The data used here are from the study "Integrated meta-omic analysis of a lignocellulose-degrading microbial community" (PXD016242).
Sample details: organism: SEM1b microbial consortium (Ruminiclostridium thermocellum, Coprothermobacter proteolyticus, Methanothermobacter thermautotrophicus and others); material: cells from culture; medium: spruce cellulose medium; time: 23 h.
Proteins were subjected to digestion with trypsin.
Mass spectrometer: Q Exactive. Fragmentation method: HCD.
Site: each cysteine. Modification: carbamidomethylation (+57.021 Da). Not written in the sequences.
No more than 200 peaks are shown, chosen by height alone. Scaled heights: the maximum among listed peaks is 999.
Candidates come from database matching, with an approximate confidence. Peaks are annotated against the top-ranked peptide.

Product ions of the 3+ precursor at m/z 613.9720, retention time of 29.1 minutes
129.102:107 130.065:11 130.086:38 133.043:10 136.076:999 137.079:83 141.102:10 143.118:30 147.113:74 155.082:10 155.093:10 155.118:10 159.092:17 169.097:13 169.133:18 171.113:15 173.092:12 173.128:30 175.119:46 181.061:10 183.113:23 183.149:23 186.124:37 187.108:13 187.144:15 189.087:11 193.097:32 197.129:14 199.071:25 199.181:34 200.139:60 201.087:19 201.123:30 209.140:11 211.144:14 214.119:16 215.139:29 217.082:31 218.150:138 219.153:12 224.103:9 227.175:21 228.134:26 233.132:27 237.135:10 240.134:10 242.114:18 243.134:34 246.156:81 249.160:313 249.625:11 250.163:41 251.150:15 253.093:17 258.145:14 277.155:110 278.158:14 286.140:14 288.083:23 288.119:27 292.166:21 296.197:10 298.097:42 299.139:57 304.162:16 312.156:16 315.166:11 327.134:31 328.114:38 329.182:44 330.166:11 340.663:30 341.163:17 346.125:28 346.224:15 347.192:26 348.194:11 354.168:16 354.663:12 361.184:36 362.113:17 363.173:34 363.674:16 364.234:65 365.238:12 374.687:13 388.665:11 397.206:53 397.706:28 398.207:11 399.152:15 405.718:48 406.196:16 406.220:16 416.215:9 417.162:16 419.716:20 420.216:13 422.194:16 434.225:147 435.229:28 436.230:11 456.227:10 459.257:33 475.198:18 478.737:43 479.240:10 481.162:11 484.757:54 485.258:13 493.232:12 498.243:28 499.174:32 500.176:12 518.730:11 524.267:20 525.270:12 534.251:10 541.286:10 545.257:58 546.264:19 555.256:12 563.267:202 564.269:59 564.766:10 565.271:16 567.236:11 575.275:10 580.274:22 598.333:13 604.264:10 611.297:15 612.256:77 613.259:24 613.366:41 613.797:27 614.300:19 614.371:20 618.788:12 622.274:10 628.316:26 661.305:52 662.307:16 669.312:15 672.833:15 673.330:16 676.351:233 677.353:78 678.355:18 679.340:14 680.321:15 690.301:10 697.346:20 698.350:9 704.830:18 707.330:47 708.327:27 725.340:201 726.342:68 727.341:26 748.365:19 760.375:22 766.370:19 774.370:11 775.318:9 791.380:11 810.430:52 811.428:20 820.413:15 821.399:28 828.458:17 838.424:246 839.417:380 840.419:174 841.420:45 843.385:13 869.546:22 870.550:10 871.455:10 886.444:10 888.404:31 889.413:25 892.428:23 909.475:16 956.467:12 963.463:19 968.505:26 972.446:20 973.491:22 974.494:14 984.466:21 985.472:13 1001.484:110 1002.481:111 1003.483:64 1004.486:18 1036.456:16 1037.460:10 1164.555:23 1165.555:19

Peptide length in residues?
Length: 15 residues.

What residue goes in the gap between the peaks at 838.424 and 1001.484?
The peaks are 163.060 apart, matching tyrosine (Y) with residue mass 163.063.

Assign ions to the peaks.
147.113 y1 +K, 218.150 y2 +A, 347.192 y3 +Q[Deamidated], 434.225 y4 +S, 563.267 y5 +E, 676.351 y6 +I, 839.417 y7 +Y, 1002.481 y8 +Y, 227.175 b2 +LI, 364.234 b3 +H, 524.267 b4 +C, 611.297 b5 +S, 725.340 b6 +N, 363.173 b6++, 838.424 b7 +L, 419.716 b7++, 1001.484 b8 +Y, 1164.555 b9 +Y, 129.102 y1-H2O, 130.086 y1-NH3, 200.139 y2-H2O, 201.123 y2-NH3, 329.182 y3-H2O, 330.166 y3-NH3, 416.215 y4-H2O, 545.257 y5-H2O, 493.232 y8-NH3++, 346.224 b3-H2O, 707.330 b6-H2O, 354.168 b6-H2O++, 354.663 b6-NH3++, 820.413 b7-H2O, 821.399 b7-NH3, 984.466 b8-NH3, 199.181 a2, 697.346 a6, 810.430 a7, 973.491 a8, 173.092 internal Q[Deamidated]A-CO, 189.087 internal ES-CO, 199.071 internal ES-H2O, 201.087 internal Q[Deamidated]A, 215.139 internal IE-CO, 217.082 internal ES, 228.134 internal NL, 243.134 internal IE, 249.160 internal LY-CO, 251.150 internal IH, 277.155 internal LY, 288.119 internal SQ[Deamidated]A, 298.097 internal HC, 299.139 internal YY-CO, 315.166 internal SNL, 327.134 internal YY, 328.114 internal ESQ[Deamidated]-H2O, 346.125 internal ESQ[Deamidated], 362.113 internal CSN, 406.196 internal YIE, 417.162 internal ESQ[Deamidated]A, 475.198 internal CSNL, 499.174 internal HCSN, 133.043 C(cam) immonium, 136.076 Y immonium, 137.079 Y immonium isotope, 219.153 y2 isotope, 250.163 internal LY-CO isotope, 278.158 internal LY isotope, 348.194 y3 isotope, 363.674 b6++ isotope, 365.238 b3 isotope, 420.216 b7++ isotope, 435.229 y4 isotope, 436.230 y4 2nd isotope, 500.176 internal HCSN isotope, 525.270 b4 isotope, 546.264 y5-H2O isotope, 564.269 y5 isotope, 565.271 y5 2nd isotope, 677.353 y6 isotope, 678.355 y6 2nd isotope, 698.350 a6 isotope, 726.342 b6 isotope, 727.341 b6 2nd isotope, 811.428 a7 isotope, 840.419 y7 isotope, 841.420 y7 2nd isotope, 974.494 a8 isotope, 985.472 b8-NH3 isotope, 1003.483 y8 isotope, 1004.486 y8 2nd isotope, 1165.555 b9 isotope

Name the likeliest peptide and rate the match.
LIHCSNLYYIESQ[Deamidated]AK - 99%

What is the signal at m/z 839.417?
The signal at m/z 839.417 corresponds to y7, namely the last 7 residues (YIESQAK), charge 1+.